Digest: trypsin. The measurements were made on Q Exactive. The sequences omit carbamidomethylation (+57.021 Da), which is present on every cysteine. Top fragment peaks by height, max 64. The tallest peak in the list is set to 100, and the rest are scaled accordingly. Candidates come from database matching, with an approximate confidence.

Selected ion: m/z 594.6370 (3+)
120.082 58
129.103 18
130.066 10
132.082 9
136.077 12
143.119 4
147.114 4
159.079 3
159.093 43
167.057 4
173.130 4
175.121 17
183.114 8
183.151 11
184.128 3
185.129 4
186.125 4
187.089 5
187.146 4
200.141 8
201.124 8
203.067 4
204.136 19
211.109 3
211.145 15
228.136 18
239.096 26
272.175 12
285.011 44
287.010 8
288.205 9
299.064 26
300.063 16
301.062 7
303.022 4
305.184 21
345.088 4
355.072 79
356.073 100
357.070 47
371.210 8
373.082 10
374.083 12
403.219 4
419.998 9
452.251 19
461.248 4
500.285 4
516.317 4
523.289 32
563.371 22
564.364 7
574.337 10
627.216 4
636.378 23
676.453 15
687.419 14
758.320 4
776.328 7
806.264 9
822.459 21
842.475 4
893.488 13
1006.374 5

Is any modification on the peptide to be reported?
None.

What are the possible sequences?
{"AACDSLSALAWIAFTGK": "99%"}

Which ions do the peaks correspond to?
120.082 (imm(F)) | 129.103 (y1-18) | 147.114 (y1) | 159.093 (imm(W)) | 186.125 (y2-18) | 204.136 (y2) | 305.184 (y3) | 371.210 (internal-LAW) | 403.219 (y7-17^2+) | 452.251 (y4) | 523.289 (y5) | 636.378 (y6) | 758.320 (b8-18) | 776.328 (b8) | 822.459 (y7) | 893.488 (y8)

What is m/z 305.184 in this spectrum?
The peak at m/z 305.184 belongs to y3, i.e. the last 3 residues (TGK), charge 1+.